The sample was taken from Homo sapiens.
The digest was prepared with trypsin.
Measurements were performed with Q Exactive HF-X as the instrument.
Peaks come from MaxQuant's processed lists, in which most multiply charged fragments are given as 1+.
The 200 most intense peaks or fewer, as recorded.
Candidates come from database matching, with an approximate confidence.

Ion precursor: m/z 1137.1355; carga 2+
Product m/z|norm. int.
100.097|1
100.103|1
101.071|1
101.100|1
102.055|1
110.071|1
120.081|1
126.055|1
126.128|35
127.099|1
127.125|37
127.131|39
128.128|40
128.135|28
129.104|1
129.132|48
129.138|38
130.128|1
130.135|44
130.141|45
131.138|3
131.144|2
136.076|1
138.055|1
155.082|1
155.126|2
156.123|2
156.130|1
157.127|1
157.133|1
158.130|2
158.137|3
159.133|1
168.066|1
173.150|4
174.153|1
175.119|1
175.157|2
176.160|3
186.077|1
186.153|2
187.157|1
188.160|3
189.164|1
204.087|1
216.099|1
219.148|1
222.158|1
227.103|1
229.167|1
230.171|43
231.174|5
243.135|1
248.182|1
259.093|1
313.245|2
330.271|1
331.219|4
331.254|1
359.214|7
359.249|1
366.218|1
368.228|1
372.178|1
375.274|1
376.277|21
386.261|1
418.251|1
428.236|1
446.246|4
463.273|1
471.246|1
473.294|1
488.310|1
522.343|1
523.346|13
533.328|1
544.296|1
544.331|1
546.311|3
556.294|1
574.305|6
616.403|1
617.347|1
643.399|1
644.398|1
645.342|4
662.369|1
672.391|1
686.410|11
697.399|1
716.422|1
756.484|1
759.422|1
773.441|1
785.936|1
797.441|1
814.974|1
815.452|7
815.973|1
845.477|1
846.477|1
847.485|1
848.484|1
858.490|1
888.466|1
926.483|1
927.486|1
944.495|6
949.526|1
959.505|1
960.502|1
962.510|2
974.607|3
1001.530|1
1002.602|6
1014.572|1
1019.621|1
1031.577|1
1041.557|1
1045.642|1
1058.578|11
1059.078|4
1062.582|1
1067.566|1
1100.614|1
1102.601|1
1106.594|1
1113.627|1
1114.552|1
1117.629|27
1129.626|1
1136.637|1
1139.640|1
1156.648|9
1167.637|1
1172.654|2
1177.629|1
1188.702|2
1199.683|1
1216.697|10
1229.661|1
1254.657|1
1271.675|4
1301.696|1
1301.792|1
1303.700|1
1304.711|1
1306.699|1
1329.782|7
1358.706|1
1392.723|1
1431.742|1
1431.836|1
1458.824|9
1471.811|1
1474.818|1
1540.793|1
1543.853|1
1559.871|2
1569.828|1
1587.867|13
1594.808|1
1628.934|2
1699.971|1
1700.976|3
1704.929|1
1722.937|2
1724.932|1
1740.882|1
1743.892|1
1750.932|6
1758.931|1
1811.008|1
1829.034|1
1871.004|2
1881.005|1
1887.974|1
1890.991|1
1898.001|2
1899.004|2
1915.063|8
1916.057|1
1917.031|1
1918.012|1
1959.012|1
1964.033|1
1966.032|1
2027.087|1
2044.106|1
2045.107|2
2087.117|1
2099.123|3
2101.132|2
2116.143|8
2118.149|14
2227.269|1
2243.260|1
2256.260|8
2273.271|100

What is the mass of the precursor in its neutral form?
It is 2272.256 Da, since (m/z − 1.00728) × 2 gives that value.

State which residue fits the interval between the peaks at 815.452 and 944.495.
The difference is 129.043, which corresponds to glutamate (E), residue mass 129.043.

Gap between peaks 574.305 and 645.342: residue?
The separation is 71.037, consistent with alanine (A) at residue mass 71.037.

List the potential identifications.
#1 (tmt)-ESQAK(tmt)DVIEEYFK(tmt), probability 0.99

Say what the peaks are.
101.071 imm. Q | 102.055 imm. E | 120.081 imm. F | 126.128 reporter ion | 127.125 reporter ion | 127.131 reporter ion | 128.128 reporter ion | 128.135 reporter ion | 129.132 reporter ion | 129.138 reporter ion | 130.128 reporter ion | 130.135 reporter ion | 130.141 reporter ion | 131.138 reporter ion | 131.144 reporter ion | 136.076 imm. Y | 216.099 internal-SQ | 230.171 whole tag | 231.174 whole tag M+1 | 243.135 internal-IE | 259.093 internal-EE | 331.219 a1+ | 359.214 b1+ | 359.249 y1-NH3+ | 372.178 internal-IEE | 376.277 y1+ | 418.251 a2+ | 428.236 b2-H2O+ | 446.246 b2+ | 471.246 internal-VIEE | 473.294 internal-K(tmt)D | 523.346 y2+ | 544.331 internal-AK(tmt)D | 546.311 a3+ | 556.294 b3-H2O+ | 574.305 b3+ | 617.347 a4+ | 643.399 internal-AK(tmt)DV | 644.398 internal-SQAK(tmt) | 645.342 b4+ | 672.391 internal-QAK(tmt)D | 686.410 y3+ | 797.441 y4-H2O+ | 814.974 y9++ | 815.452 y4+ | 926.483 y5-H2O+ | 944.495 y5+ | 949.526 y12-NH3++ | 974.607 a5+ | 1002.602 b5+ | 1117.629 b6+ | 1156.648 y7+ | 1188.702 a7+ | 1216.697 b7+ | 1254.657 y8-NH3+ | 1271.675 y8+ | 1301.792 a8+ | 1329.782 b8+ | 1458.824 b9+ | 1559.871 a10+ | 1587.867 b10+ | 1628.934 y9+ | 1699.971 y10+ | 1722.937 a11+ | 1750.932 b11+ | 1811.008 y11-NH3+ | 1898.001 b12+ | 1899.004 b12+ M+1 | 1915.063 y12+ | 1916.057 y12+ M+1 | 2273.271 prec+

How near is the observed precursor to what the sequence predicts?
The calculated m/z is 1137.1353, so the error is +0.2 ppm.

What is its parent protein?
Small ribosomal subunit protein eS12 (RPS12, P25398), residues 117 to 129.